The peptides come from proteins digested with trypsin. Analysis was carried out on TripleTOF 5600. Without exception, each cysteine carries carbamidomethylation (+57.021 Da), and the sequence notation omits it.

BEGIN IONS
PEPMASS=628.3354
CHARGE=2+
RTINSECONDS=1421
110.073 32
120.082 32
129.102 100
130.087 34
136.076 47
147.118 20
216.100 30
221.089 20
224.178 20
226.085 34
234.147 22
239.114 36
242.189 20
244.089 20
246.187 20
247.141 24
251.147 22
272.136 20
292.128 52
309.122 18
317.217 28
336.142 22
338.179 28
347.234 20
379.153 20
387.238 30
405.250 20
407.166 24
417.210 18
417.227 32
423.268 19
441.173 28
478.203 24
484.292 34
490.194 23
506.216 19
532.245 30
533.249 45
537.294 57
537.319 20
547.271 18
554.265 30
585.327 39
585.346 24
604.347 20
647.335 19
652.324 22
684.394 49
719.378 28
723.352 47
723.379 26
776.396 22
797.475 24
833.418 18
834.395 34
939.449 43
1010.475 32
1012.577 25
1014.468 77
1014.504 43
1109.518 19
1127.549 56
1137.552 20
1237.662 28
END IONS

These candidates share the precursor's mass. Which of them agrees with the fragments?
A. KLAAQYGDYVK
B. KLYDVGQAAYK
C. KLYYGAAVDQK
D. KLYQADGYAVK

D: KLYQADGYAVK.

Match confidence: 99%
Fragment ions:
129.102  y1-H2O
130.087  y1-NH3
136.076  imm(Y)
224.178  b2-H2O
242.189  b2
292.128  internal-GYA
317.217  y3
387.238  b3-H2O
405.250  b3
417.210  y8-H2O++
537.294  y5
604.347  b5
652.324  y6
719.378  b6
723.379  y7
776.396  b7
833.418  y8-H2O
834.395  y8-NH3
939.449  b8
1010.475  b9
1014.504  y9